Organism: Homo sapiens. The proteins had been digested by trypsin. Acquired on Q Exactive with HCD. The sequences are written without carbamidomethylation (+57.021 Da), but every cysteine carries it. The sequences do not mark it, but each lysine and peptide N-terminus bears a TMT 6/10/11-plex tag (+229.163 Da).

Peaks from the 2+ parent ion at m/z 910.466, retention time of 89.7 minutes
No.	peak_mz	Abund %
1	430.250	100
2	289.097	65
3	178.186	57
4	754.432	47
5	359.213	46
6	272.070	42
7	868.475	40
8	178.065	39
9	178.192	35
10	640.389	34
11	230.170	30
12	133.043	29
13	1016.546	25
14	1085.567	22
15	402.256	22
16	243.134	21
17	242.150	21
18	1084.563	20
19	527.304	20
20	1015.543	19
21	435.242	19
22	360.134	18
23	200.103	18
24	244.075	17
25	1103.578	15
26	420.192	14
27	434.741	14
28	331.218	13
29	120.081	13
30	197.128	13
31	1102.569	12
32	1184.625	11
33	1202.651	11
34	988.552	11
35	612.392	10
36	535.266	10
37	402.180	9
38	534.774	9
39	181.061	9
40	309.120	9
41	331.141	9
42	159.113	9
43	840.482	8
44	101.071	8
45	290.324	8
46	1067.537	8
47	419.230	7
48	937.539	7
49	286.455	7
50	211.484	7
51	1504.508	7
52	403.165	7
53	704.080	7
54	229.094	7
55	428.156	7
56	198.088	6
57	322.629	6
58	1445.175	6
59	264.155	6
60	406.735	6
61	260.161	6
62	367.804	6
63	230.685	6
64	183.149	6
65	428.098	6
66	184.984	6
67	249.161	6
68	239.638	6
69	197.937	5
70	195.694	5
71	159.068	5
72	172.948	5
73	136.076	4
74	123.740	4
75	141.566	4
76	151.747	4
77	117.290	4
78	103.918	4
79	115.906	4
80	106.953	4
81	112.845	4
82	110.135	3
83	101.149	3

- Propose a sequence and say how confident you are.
  * EAPLNNFSVAQCQL (confidence 99%)

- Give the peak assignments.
  430.250 b2, 754.432 b5, 359.213 b1, 868.475 b6, 640.389 b4, 230.170 cleaved tag, 133.043 imm(C(cam)), 1085.567 b8-H2O M+1, 402.256 a2, 243.134 y2-NH3, 242.150 y2-H2O, 1084.563 b8-H2O, 527.304 b3, 1015.543 b7, 360.134 int AQC, 1103.578 b8 M+1, 420.192 y3, 331.218 a1, 120.081 imm(F), 1102.569 b8, 1184.625 b9-NH3, 612.392 a4, 402.180 y3-H2O, 840.482 a6, 101.071 imm(Q), 403.165 y3-NH3, 260.161 y2

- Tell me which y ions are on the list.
  y2 and y3.

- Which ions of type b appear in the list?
  b1, b2, b3, b4, b5, b6, b7 and b8.